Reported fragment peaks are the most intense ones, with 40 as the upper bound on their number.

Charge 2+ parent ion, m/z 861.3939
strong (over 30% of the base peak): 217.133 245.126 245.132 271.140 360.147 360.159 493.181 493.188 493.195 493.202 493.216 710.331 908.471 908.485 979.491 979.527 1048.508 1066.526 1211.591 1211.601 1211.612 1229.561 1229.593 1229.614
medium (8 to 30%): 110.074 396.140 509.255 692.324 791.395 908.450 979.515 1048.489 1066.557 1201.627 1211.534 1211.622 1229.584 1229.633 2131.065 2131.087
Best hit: SGNLHGGSVVASYPFDD (prob. 90%)
Modifications: none
Elemental formula: C75H108N20O27
Theoretical neutral mass: 1720.7693 Da
Share of listed intensity explained: 29%
From protein: Carboxypeptidase D (CPD, O75976)
Residues: 253-269
Organism: Homo sapiens
Order not shown by the fragments: S1-H5, G6-S8, F15-D17
Assignments:
110.074 → imm. H
396.140 → y3
493.195 → y4
509.255 → b5
692.324 → b8-H2O
710.331 → b8
791.395 → b9-H2O
908.450 → b10
979.491 → b11
1048.508 → b12-H2O
1066.526 → b12
1211.591 → b13-H2O
1229.593 → b13

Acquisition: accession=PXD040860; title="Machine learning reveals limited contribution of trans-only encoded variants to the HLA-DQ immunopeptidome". The sample under study is from Homo sapiens. Recorded for this sample: run type: fraction series; strain: IHW09090; material: HLA-homozygous B lymphoblastoid cells; medium: RPMI with 15% fetal bovine serum and sodium pyruvate; extract: HLA-DQ-bound peptides (SPVL3 antibody affinity eluate); fraction: RP-HPLC fraction 22. Data were acquired on peptides that had not been treated with a protease. The spectra were recorded on TripleTOF 5600.